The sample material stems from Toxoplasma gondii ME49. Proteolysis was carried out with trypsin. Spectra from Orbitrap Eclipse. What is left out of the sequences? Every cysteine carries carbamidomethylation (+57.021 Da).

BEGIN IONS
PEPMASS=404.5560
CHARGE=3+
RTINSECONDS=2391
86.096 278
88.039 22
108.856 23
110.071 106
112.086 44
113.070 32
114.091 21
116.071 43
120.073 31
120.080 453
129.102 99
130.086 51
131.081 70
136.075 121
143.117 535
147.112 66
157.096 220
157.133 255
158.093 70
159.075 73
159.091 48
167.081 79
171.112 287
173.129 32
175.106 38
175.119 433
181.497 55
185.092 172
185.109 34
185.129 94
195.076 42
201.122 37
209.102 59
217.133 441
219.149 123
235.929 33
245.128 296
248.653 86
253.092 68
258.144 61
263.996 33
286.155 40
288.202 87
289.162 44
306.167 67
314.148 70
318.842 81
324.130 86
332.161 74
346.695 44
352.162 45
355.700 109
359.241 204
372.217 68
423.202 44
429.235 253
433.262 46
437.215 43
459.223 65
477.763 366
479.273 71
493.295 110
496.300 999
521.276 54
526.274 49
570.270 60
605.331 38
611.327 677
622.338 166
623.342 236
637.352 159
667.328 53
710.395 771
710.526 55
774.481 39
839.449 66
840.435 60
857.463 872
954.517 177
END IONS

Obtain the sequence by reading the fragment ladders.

Since the precursor at m/z 404.5560 has charge 3+, its neutral mass is 1210.646 Da.

Beginning at water plus a proton (19.018), read the y ions from the C-terminus:
y1 175.119: +156.101 = R
y2 288.202: +113.083 = L/I
y3 359.241: +71.039 = A
y4 496.300: +137.059 = H
y5 611.327: +115.027 = D
y6 710.395: +99.068 = V
y7 857.463: +147.068 = F
y8 954.517: +97.054 = P
Last y ion to whole peptide (MH+): 257.14 = a mass that would fit E + K, or R + T

b-ion series, N-terminus onward, starting at 1.007 (a proton):
b2 171.112: +170.105 = a mass that would fit A + V, or G + L/I
b3 258.144: +87.032 = S

The steps fix <170.105>SPFVDHALR, where a mass stands for residues that they leave open. Leu and Ile weigh the same, so both are written L.

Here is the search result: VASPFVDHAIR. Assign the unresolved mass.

The gap of 170.105 is VA, calculated 170.106.
Calculated mass 1210.646 Da; observed 1210.646 Da.

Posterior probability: 0.99
Matched peaks: 496.300: y4, 857.463: y7, 710.395: y6, 611.327: y5, 143.117: a2, 120.080: Imm-F, 217.133: int. PF-CO, 175.119: y1, 477.763: y8++, 245.128: int. PF, 171.112: b2, 86.096: Imm-L/I, 157.133: int. AI-CO, 429.235: y7++, 157.096: int. SP-CO, 359.241: y3, 954.517: y8, 185.092: int. SP, 355.700: y6++, 110.071: Imm-H, 185.129: int. AI, 288.202: y2, 248.653: y4++, 324.130: int. DHA, 318.842: y8+++, 167.081: int. SP-H2O, 332.161: int. SPF, 159.075: int. AS, 479.273: y4-NH3, 131.081: int. AS-CO, 314.148: int. SPF-H2O, 158.093: y1-NH3, 253.092: int. DH, 306.167: y5++, 839.449: y7-H2O, 459.223: int. PFVD, 258.144: b3, 840.435: y7-NH3, 209.102: int. HA, 521.276: y9++, 352.162: int. VDH, 423.202: int. VDHA, 346.695: y6-H2O++, 112.086: Imm-R-NH3, 437.215: int. DHAI, 88.039: Imm-D